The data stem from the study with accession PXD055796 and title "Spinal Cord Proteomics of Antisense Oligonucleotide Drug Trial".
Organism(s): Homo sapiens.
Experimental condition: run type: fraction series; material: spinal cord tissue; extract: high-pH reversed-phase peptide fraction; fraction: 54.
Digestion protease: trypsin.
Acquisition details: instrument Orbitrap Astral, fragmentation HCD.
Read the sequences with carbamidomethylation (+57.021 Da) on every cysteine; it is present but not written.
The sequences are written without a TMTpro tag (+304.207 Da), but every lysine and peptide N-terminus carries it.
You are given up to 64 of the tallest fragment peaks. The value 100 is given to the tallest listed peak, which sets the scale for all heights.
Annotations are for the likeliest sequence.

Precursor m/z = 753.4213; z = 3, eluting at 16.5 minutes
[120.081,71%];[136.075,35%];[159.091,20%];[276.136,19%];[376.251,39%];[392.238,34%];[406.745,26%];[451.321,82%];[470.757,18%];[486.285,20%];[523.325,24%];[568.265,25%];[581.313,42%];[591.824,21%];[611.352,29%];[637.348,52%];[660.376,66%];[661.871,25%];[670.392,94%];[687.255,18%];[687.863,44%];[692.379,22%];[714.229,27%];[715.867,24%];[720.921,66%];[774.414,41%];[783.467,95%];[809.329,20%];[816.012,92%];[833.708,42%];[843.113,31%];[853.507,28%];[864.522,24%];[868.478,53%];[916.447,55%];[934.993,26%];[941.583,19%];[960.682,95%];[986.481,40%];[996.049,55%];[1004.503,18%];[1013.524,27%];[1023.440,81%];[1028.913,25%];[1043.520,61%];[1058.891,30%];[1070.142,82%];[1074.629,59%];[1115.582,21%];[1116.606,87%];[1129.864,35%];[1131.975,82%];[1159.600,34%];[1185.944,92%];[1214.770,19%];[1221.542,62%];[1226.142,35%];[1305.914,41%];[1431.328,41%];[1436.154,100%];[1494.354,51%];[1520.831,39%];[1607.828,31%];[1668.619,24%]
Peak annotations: {"y1+ +K": 451.321, "y2+ +C": 611.352, "y3+ +Y": 774.414, "y11++": 868.478, "b1+ +A": 376.251, "b2+ +F": 523.325, "b3+ +F": 670.392, "b4+ +L": 783.467, "b7+ +FDN": 1159.600, "F immonium": 120.081, "Y immonium": 136.075}
Peptide call: AFFLFDNLLVYCK
Chance of being right: 99%
Not ruled out: n/a
Calculated mass: 2257.2466 Da | Precursor mass error: -2.0 ppm | Cleavages seen: 8 of 12 | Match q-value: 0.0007 | Protein match: Phosphatidylinositol 3,4,5-trisphosphate-dependent Rac exchanger 1 protein (PREX1, Q8TCU6) | Residues: 290-302 | Measured neutral mass: 2257.242 Da